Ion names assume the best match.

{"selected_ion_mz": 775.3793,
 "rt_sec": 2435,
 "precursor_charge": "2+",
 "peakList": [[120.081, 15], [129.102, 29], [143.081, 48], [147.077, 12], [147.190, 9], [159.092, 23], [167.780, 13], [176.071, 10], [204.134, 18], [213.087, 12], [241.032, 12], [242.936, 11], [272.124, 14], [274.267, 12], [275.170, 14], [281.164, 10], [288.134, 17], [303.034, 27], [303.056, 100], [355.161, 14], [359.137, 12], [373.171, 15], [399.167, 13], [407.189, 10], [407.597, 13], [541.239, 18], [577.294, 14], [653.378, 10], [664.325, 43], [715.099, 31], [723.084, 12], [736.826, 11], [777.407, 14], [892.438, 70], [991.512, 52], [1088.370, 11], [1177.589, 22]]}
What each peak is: y2 +GK at 204.134, y3 +A at 275.170, y6 +SNT at 577.294, y7 +S at 664.325, y8 +I at 777.407, y9 +D at 892.438, y10 +V at 991.512, y11 +W at 1177.589, b2 +AA at 143.081, b3 +E at 272.124, b4 +T at 373.171, y1-H2O at 129.102, b4-H2O at 355.161, b5-H2O at 541.239, internal-TW at 288.134, immonium W at 159.092
What it could be:
1. AAETWVDISSNTAGK	0.99
Modified residues: none; Theoretical neutral mass: 1548.7420 Da; Share of listed intensity explained: 54%; Bond coverage: 10 of 14; Source protein: Neutral alpha-glucosidase AB (GANAB, Q14697); Protein's organism: Homo sapiens; Measured neutral mass: 1548.744 Da; Stretches of unproven order: S10-T12, G14-K15

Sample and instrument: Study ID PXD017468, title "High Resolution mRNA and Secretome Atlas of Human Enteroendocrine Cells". Origin (species): Homo sapiens. Conditioned medium collected 24 h after 10 µM forskolin stimulation; 10 kDa filtrate peptides desalted by C18 and SCX STAGE tips; nano-LC on Poroshell C18 (95 min gradient), Orbitrap HF-X, data-dependent top-15 HCD. Recorded for this sample: material: organoid conditioned medium; treatment: forskolin; dose: 10 µM; time: 24 h secretion after 5 days differentiation; extract: 10 kDa filtrate, endogenous peptides. Enzyme: trypsin. Peptides were fragmented with HCD.